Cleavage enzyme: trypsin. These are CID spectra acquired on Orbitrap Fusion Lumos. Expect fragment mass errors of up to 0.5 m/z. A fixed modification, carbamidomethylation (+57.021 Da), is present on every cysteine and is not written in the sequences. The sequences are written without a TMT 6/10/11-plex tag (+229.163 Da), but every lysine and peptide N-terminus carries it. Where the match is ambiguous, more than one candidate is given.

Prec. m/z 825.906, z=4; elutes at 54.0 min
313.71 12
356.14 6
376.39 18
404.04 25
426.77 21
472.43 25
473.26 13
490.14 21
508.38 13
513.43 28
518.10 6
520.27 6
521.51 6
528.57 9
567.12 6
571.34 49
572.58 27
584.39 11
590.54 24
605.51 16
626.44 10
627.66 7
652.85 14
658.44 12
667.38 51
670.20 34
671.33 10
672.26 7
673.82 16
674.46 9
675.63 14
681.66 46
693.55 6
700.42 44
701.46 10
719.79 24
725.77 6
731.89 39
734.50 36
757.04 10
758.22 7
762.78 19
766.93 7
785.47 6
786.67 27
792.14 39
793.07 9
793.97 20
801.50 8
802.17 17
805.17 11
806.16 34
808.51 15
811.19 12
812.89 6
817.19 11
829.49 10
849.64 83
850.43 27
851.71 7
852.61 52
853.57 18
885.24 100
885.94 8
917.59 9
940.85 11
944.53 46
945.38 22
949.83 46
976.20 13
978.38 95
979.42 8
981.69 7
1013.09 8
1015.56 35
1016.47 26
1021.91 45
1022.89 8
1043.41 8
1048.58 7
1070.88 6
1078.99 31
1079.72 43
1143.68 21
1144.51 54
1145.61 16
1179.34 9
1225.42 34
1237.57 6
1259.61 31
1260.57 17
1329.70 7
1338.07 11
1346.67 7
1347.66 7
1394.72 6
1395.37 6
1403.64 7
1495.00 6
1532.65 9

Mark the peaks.
y1 at 376.39, y2 at 513.43, y3 at 626.44, y5 at 852.61, y5^2 at 426.77, y6^2 at 605.51, y7^2 at 670.20, y8^2 at 734.50, y9^2 at 792.14, y10^2 at 849.64, y11^2 at 885.24, y11^3 at 590.54, y12^2 at 949.83, y13^2 at 978.38, y14^2 at 1021.91, y14^3 at 681.66, y15^2 at 1078.99, y15^3 at 719.79, y16^2 at 1143.68, y16^3 at 762.78, y17^2 at 1179.34, y17^3 at 786.67, b2 at 472.43, b3 at 571.34, b4 at 700.42, b5 at 829.49, b6 at 944.53, b7 at 1015.56, b8 at 1144.51, b9 at 1259.61, b10 at 1346.67, b11 at 1403.64, b12 at 1532.65, b12^2 at 766.93, b15^2 at 917.59, b18^2 at 1225.42, b20^2 at 1338.07, b21^2 at 1394.72, b11-H2O^2 at 693.55, a5 at 801.50, b4 M+1 at 701.46, y5 M+1 at 853.57, b6 M+1 at 945.38, b7 M+1 at 1016.47, b8 M+1 at 1145.61, b9 M+1 at 1260.57, b10 M+1 at 1347.66

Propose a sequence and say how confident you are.
NQVEEDAEDSGEADDEEKPEIHK
Reliability: very strong